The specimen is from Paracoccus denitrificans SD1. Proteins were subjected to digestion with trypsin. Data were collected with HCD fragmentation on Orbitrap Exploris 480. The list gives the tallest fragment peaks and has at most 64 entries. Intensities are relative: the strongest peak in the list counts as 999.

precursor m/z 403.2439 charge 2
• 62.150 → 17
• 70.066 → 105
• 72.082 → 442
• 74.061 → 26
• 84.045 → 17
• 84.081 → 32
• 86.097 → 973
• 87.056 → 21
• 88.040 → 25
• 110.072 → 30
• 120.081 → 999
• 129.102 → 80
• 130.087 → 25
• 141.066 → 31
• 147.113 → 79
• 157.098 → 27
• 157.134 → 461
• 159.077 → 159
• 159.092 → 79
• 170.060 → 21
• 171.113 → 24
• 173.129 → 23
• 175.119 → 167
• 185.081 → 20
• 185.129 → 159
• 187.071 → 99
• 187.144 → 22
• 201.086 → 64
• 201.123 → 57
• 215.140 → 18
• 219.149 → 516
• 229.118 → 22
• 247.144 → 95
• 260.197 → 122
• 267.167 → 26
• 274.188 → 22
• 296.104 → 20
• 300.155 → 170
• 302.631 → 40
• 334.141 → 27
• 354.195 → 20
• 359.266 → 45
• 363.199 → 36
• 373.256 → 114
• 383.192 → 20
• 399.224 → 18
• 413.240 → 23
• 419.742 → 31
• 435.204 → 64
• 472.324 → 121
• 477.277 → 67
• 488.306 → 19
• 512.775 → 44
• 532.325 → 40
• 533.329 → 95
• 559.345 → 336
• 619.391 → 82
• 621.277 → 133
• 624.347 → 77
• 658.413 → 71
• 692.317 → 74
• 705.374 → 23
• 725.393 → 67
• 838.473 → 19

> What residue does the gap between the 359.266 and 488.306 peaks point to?
Here the gap is 129.040, a match for glutamate (E) with its residue mass of 129.043.

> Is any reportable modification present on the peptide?
None to report.

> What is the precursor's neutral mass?
804.473 Da; that is (m/z − 1.00728) times 2.

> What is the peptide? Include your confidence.
FVAEVLK - 0.99

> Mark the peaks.
  147.11 y1
  260.20 y2
  359.27 y3
  488.31 y4
  559.35 y5
  658.41 y6
  247.14 b2
  129.10 y1-H2O
  130.09 y1-NH3
  219.15 a2
  171.11 internal VA
  201.09 internal AE
  201.12 internal EV-CO
  229.12 internal EV
  300.16 internal VAE
  399.22 internal VAEV
  413.24 internal AEVL
  72.08 V immonium
  84.05 E-H2O immonium
  84.08 K-NH3 immonium
  86.10 L/I immonium
  120.08 F immonium
Looks chimeric with: ALADLTFSSKR [z=3] - y1 175.12, b2 185.13, y4 477.28, y5 624.35, y6 725.39, y7 838.47